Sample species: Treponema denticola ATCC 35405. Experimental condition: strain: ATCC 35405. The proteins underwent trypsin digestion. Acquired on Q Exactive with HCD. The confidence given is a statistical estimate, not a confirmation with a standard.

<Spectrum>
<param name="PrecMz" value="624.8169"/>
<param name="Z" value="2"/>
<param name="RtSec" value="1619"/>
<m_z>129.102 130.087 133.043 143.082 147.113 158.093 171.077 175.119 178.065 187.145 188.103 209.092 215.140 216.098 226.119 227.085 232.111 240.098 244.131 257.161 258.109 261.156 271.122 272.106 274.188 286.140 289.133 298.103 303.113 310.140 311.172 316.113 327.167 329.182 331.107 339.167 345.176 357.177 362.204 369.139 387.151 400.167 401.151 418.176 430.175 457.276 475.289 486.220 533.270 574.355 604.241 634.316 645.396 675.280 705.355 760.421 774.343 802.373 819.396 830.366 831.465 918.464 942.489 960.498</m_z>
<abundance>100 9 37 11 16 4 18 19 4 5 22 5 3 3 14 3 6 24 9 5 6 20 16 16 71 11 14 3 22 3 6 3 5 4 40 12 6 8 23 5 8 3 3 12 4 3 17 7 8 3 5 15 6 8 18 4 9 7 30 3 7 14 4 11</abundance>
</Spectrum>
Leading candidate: C[Carbamidomethyl]KEADAVLTNK
Conf.: 99%
Other contenders: none in contention
PTMs: carbamidomethylation on C1
Mass error: +1.0 ppm
Matched intensity: 50%
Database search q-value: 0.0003
Protein match: Glycerate dehydrogenase (hprA, Q73M93)
Taxon: Treponema denticola
Precursor neutral mass: 1247.619 Da
Stretches of unproven order: C1-K2
Assigned peaks:
m/z 129.102: y1-H2O
m/z 133.043: a1
m/z 362.204: y3
m/z 261.156: y2
m/z 475.289: y4
m/z 271.122: b2-H2O
m/z 272.106: b2-NH3
m/z 147.113: y1
m/z 289.133: b2
m/z 418.176: b3
m/z 960.498: y9
m/z 286.140: int. DAV
m/z 244.131: y2-NH3
m/z 130.087: y1-NH3
m/z 774.343: b7
m/z 357.177: int. ADAV
m/z 387.151: int. EADA
m/z 675.280: b6
m/z 831.465: y8
m/z 311.172: int. KEA-H2O
m/z 645.396: y6
m/z 258.109: int. ADA
m/z 345.176: y3-NH3
m/z 604.241: b5
m/z 329.182: int. KEA
m/z 760.421: y7
m/z 942.489: y9-H2O
m/z 316.113: int. EAD
m/z 457.276: y4-H2O
m/z 298.103: int. EAD-H2O
m/z 400.167: b3-H2O
m/z 401.151: b3-NH3
m/z 574.355: y5